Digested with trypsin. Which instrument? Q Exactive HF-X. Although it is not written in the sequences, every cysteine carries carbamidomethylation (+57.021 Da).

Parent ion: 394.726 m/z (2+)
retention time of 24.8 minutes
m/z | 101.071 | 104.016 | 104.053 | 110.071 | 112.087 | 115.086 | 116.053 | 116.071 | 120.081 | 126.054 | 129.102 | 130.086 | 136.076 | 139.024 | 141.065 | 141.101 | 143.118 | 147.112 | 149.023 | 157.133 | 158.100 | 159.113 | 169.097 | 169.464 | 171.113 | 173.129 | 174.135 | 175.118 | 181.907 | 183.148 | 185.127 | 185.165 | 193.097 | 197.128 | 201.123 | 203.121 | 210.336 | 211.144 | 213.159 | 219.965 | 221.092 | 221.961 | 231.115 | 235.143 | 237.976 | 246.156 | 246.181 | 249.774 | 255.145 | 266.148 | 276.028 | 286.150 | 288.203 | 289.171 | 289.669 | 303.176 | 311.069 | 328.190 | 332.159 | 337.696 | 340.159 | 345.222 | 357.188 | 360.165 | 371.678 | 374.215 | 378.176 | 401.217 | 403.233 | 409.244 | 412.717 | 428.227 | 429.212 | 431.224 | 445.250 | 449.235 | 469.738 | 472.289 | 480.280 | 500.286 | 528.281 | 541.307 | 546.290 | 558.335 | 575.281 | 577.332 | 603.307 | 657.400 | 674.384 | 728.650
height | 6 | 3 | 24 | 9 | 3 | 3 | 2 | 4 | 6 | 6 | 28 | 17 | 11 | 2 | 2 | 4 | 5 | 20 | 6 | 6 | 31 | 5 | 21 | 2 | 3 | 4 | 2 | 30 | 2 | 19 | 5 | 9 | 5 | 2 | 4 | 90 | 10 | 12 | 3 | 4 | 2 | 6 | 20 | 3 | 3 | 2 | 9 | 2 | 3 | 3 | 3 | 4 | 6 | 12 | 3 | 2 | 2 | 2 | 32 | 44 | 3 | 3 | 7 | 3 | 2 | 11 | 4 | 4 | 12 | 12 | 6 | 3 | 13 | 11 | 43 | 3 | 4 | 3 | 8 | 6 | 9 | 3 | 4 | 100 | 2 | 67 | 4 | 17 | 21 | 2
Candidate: VMLAAQR 0.95
Modifications: none; Calculated monoisotopic mass: 787.4374 Da; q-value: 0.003; Measured neutral mass: 787.437 Da; Order not shown by the fragments: V1-M2
Peak identities: 101.07 imm. Q, 104.05 imm. M, 112.09 imm. R-NH3, 175.12 y(1), 203.12 a(2), 231.12 b(2), 286.15 y(2)-NH3, 303.18 y(2), 357.19 y(3)-NH3, 374.22 y(3), 428.23 y(4)-NH3, 445.25 y(4), 541.31 y(5)-NH3, 558.34 y(5)